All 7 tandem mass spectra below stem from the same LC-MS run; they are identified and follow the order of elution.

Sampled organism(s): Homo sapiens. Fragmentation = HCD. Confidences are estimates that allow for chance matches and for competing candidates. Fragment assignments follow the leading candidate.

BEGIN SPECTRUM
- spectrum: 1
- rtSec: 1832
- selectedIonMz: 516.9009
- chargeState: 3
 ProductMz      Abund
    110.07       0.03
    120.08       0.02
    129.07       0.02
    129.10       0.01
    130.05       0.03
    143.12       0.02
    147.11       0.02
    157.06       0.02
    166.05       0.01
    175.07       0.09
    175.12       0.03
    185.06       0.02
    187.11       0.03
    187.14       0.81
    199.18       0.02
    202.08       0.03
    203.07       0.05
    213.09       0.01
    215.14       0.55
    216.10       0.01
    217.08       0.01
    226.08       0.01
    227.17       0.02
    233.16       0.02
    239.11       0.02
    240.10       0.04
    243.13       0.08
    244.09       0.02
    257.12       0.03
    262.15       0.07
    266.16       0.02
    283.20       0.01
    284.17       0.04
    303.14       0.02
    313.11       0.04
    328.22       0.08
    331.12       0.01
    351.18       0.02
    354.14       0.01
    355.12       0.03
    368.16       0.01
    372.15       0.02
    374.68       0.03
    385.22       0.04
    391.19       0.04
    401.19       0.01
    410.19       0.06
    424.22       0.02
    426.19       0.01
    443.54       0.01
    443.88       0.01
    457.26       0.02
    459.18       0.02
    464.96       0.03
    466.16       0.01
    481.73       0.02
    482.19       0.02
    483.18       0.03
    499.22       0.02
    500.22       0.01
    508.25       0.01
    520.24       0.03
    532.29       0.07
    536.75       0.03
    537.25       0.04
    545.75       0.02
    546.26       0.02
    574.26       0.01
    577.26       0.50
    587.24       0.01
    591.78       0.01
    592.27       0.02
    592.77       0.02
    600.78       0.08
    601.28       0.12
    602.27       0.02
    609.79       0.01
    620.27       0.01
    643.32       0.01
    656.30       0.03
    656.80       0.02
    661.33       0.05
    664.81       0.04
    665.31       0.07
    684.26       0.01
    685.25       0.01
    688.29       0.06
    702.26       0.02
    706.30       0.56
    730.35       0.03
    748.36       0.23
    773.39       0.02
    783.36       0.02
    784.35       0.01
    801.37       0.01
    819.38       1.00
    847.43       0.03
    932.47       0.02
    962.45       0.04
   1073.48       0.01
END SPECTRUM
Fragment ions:
110.07	imm. H
120.08	imm. F
129.10	y1-H2O
147.11	y1
175.07	a2
185.06	b2-H2O
203.07	b2
266.16	y2-H2O
284.17	y2
313.11	b3-H2O
331.12	b3
372.15	internal QQD
374.68	y6(2+)
385.22	y3
424.22	y7(2+)
459.18	b4
481.73	y8(2+)
532.29	y4
536.75	y9-H2O(2+)
537.25	y9-NH3(2+)
587.24	b5
600.78	y10-H2O(2+)
601.28	y10-NH3(2+)
609.79	y10(2+)
643.32	y5-H2O
661.33	y5
664.81	y11-H2O(2+)
665.31	y11-NH3(2+)
684.26	b6-H2O
685.25	b6-NH3
702.26	b6
730.35	y6-H2O
748.36	y6
847.43	y7
962.45	y8
1073.48	y9-NH3
Best match: DSQQQDVSEFTHK
Posterior probability: 0.99
Also possible: nothing close
Theoretical neutral mass: 1547.6852 Da | Backbone bonds with an ion: 11 of 12 | Organism: Homo sapiens | Neutral mass: 1547.681 Da | Residues the ladder does not order: D1-S2

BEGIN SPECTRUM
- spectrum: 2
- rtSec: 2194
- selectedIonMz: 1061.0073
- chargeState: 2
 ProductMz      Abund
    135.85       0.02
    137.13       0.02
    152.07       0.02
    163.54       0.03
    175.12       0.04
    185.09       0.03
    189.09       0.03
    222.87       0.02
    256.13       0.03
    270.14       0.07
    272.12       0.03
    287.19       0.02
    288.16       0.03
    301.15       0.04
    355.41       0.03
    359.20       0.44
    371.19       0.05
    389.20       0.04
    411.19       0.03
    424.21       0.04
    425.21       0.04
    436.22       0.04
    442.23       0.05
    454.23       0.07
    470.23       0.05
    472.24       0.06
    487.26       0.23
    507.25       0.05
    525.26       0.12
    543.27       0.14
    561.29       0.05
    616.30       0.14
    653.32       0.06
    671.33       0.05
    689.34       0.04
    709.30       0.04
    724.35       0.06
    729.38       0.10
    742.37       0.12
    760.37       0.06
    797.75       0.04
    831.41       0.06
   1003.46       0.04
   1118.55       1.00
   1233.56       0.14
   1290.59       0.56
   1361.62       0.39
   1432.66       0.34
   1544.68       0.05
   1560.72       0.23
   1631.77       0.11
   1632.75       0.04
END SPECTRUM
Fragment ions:
175.12	y1
185.09	internal PS
189.09	b2
270.14	b3-H2O
288.16	b3
301.15	internal TAQ
359.20	y3
371.19	b4-H2O
389.20	b4
470.23	y4-NH3
472.24	b5-H2O
487.26	y4
543.27	b6-H2O
561.29	b6
616.30	y5
671.33	b7-H2O
689.34	b7
729.38	y6
742.37	b8-H2O
760.37	b8
831.41	b9
1003.46	b11
1118.55	y9
1233.56	y10
1290.59	y11
1361.62	y12
1432.66	y13
1560.72	y14
1631.77	y15
Best match: TSVTTAQAAGDPEYLEQPSR
Posterior probability: 0.99
Also possible: nothing close
Theoretical neutral mass: 2120.0022 Da | Backbone bonds with an ion: 15 of 19 | Organism: Homo sapiens | Neutral mass: 2120.000 Da | Residues the ladder does not order: T1-S2, P12-Y14, P18-S19

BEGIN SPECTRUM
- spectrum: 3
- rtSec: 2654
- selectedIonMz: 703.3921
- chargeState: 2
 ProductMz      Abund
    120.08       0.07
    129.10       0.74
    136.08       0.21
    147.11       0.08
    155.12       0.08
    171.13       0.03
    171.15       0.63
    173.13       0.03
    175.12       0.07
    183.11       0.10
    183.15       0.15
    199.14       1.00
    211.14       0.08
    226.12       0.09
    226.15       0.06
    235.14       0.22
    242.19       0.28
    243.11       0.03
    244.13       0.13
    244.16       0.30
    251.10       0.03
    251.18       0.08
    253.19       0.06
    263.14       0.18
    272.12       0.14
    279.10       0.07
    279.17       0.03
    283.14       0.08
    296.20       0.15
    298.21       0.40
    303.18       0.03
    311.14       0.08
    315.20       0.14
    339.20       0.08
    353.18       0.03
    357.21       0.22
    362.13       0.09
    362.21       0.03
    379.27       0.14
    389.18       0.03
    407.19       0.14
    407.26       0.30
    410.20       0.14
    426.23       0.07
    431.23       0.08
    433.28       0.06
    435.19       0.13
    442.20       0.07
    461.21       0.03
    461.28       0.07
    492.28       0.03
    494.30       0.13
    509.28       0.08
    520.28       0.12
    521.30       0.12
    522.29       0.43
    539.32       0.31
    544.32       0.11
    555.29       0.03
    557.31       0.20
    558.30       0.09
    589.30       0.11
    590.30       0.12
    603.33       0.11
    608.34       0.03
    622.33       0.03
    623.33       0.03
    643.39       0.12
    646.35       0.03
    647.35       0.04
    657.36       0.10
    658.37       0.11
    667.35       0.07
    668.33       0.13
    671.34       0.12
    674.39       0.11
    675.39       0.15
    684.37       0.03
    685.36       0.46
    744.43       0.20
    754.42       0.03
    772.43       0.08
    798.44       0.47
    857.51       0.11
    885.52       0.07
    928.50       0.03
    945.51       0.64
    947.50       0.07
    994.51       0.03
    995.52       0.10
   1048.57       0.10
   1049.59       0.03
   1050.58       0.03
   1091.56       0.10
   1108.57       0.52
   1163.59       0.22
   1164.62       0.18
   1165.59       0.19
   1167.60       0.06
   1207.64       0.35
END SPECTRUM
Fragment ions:
120.08	imm. F
129.10	y1-H2O
136.08	imm. Y
147.11	y1
171.15	a2
199.14	b2
226.15	y2-H2O
235.14	internal VY-CO
243.11	internal QN
244.16	y2
263.14	internal VY
283.14	internal YF-CO
298.21	b3
311.14	internal YF
315.20	y3
362.21	internal VVY
410.20	internal VYF
426.23	y4-NH3
433.28	a4
442.20	internal QNQA
461.28	b4
509.28	internal VVYF
557.31	y5
608.34	b5
668.33	y6-NH3
685.36	y6
798.44	y7
945.51	y8
1108.57	y9
1207.64	y10
Best match: VVVYFIQNQAPK
Posterior probability: 0.99
Also possible: nothing close
Theoretical neutral mass: 1404.7765 Da | Backbone bonds with an ion: 9 of 11 | Organism: Homo sapiens | Neutral mass: 1404.770 Da | Residues the ladder does not order: N8-Q9

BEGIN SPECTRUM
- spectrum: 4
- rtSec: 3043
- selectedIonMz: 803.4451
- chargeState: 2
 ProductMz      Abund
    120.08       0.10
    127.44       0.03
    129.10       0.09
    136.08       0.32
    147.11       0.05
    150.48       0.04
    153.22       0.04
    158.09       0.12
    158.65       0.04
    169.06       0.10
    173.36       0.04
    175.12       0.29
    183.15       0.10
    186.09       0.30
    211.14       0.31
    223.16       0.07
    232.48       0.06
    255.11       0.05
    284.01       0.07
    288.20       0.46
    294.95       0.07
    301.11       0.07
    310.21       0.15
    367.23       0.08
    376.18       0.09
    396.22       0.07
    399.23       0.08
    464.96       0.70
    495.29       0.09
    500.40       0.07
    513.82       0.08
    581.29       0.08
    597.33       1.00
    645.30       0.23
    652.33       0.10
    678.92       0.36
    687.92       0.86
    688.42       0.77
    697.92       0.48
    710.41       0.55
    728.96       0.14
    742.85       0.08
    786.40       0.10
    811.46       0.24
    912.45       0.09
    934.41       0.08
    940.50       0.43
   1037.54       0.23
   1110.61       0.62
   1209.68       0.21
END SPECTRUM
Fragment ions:
158.09	a2
169.06	b2-NH3
175.12	y1
183.15	internal PL-CO
186.09	b2
211.14	internal PL
288.20	y2
310.21	internal PLV
367.23	internal PLVG
396.22	b4
495.29	b5
597.33	y5
710.41	y6
811.46	y7
940.50	y8
1110.61	y10
1209.68	y11
Best match: GQPLVGIETLPPDLR with an M+1 precursor
Posterior probability: 0.90
Also possible: nothing close
Theoretical neutral mass: 1603.8934 Da | Backbone bonds with an ion: 9 of 14 | Organism: Homo sapiens | Neutral mass: 1604.876 Da (M+1 peak) | Residues the ladder does not order: G1-Q2, P3-L4, G6-I7, P11-D13

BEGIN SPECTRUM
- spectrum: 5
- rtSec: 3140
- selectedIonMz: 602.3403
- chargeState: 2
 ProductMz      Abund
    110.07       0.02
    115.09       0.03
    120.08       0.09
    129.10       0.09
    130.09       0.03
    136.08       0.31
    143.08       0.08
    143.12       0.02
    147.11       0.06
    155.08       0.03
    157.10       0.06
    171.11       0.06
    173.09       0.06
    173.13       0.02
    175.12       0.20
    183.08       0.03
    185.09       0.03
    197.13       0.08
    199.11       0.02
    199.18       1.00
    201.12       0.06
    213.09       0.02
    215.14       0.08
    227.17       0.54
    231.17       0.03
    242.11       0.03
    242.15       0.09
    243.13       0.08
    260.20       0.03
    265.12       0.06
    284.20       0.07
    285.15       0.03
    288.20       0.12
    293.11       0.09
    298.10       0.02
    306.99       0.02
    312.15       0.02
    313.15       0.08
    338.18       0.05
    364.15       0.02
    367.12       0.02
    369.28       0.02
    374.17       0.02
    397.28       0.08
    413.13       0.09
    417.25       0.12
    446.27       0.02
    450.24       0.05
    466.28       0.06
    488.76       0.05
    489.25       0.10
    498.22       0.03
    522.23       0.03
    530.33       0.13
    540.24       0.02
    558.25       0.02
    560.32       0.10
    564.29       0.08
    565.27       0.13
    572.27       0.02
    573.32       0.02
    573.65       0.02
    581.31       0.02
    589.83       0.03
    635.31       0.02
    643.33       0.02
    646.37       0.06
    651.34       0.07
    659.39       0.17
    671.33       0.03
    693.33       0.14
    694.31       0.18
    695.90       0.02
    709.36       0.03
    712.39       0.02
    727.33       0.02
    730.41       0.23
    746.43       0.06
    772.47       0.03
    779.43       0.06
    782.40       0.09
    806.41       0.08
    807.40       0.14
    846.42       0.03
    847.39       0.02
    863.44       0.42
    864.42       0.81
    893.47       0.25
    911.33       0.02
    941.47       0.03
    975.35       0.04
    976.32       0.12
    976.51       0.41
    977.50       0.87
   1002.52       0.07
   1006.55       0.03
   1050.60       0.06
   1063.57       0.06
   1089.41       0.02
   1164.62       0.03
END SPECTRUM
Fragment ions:
120.08	imm. F
143.12	internal IG-CO
171.11	internal IG
175.12	y1
199.18	a2
215.14	internal LE-CO
227.17	b2
243.13	internal LE
284.20	internal IIG
369.28	a4
397.28	b4
450.24	y3
489.25	y8(2+)
565.27	y4
694.31	y5
807.40	y6
847.39	y7-NH3
864.42	y7
977.50	y8
Best match: LIIGLEN(+0.98)FQR
Posterior probability: 0.95
Also possible: nothing close
Theoretical neutral mass: 1202.6659 Da | Backbone bonds with an ion: 7 of 9 | Organism: Homo sapiens | Neutral mass: 1202.666 Da | Residues the ladder does not order: F8-Q9

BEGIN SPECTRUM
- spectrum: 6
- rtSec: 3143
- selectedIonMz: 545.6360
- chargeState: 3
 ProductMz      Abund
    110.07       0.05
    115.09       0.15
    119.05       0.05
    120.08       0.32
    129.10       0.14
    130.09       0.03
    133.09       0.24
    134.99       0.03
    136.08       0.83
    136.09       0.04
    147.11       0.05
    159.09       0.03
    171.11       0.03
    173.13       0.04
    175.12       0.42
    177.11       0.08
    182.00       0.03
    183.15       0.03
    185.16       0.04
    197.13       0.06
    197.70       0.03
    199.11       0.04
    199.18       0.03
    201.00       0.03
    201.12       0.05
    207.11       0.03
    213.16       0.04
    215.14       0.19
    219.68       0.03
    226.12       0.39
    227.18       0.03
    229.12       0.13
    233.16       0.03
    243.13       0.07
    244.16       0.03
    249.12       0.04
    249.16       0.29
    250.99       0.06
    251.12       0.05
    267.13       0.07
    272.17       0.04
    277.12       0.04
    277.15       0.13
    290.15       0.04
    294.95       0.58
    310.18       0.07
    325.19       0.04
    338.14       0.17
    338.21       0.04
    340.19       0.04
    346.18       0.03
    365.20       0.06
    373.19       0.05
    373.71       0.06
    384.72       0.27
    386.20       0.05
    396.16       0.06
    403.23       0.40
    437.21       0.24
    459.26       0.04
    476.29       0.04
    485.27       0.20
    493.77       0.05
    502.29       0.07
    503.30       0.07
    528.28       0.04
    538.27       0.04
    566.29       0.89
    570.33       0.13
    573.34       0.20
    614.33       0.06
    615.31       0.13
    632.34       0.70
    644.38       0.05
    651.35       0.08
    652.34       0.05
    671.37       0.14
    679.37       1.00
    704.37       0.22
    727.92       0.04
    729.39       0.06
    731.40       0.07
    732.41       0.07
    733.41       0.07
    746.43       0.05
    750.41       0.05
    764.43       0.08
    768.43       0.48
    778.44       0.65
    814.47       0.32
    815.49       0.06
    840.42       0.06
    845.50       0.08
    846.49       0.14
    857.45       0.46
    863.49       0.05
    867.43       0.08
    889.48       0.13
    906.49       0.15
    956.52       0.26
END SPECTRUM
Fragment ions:
120.08	imm. F
136.08	imm. Y
175.12	y1
185.16	internal VL-CO
201.12	internal LD-CO
213.16	internal VL
215.14	internal LE-CO
226.12	b2-NH3
229.12	internal LD
243.13	internal LE
249.16	internal LY-CO
277.15	internal LY
290.15	y2
325.19	internal PQV
340.19	y5(2+)
365.20	b6(2+)
386.20	y3-NH3
403.23	y3
485.27	b4
493.77	y8-NH3(2+)
502.29	y8(2+)
566.29	y4
614.33	b5-H2O
615.31	b5-NH3
632.34	b5
679.37	y5
729.39	b6
778.44	y6
840.42	b7-NH3
857.45	b7
889.48	y7-NH3
906.49	y7
956.52	b8
Best match: NKLEFPQVLYLDR
Posterior probability: 0.99
Also possible: nothing close
Theoretical neutral mass: 1633.8828 Da | Backbone bonds with an ion: 9 of 12 | Organism: Homo sapiens | Neutral mass: 1633.886 Da | Residues the ladder does not order: N1-E4

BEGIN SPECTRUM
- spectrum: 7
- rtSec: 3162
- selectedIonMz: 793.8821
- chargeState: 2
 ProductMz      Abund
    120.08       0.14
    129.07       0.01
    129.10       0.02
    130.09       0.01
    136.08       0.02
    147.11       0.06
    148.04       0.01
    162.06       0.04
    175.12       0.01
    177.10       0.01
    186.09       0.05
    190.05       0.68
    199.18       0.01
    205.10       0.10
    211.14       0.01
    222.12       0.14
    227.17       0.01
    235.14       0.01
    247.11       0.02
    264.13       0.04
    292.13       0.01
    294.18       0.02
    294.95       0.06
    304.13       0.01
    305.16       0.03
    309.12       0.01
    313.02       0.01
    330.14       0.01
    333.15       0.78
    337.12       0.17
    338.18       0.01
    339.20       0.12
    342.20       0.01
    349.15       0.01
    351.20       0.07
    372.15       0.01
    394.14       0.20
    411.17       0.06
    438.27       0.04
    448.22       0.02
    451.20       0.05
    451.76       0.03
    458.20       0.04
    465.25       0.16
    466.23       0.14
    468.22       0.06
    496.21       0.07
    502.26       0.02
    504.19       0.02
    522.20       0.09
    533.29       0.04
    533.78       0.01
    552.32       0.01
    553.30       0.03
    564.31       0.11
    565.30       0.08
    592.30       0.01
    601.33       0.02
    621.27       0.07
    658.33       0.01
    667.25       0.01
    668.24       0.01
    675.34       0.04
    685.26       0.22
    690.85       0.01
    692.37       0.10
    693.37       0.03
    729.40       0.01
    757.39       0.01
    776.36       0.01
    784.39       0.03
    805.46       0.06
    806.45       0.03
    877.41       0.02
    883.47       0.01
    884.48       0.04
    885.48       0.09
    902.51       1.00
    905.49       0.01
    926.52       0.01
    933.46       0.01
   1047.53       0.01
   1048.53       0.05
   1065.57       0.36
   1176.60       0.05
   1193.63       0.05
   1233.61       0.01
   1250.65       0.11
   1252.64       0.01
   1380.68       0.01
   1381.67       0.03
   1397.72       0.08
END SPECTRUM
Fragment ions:
120.08	imm. F
129.10	y1-H2O
130.09	y1-NH3
136.08	imm. Y
147.11	y1
162.06	a1
177.10	internal FG-CO
186.09	internal GQ
190.05	b1
205.10	internal FG
211.14	internal PL
264.13	internal QY-CO
292.13	internal QY
294.18	y2
309.12	a2
330.14	b3-CH4SO
333.15	internal FGQ
337.12	b2
339.20	internal PLQ
349.15	internal GQY
351.20	y3
394.14	b3
438.27	internal PLQV
448.22	y4-NH3
451.76	y8(2+)
458.20	b4-CH4SO
465.25	y4
496.21	internal FGQY
502.26	internal QYPL
504.19	b4-H2O
522.20	b4
533.29	y9(2+)
552.32	internal PLQVN
564.31	y5
621.27	b5-CH4SO
667.25	b5-H2O
675.34	y6-NH3
685.26	b5
690.85	y12-NH3(2+)
692.37	y6
805.46	y7
885.48	y8-NH3
902.51	y8
1048.53	y9-NH3
1065.57	y9
1176.60	y10-NH3
1193.63	y10
1233.61	y11-NH3
1250.65	y11
1380.68	y12-NH3
1397.72	y12
Best match: (+42.01)-M(+15.99)FGQYPLQVNGFK
Posterior probability: 0.99
Also possible: nothing close
Theoretical neutral mass: 1585.7599 Da | Backbone bonds with an ion: 12 of 12 | Organism: Homo sapiens | Neutral mass: 1585.750 Da | Residues the ladder does not order: none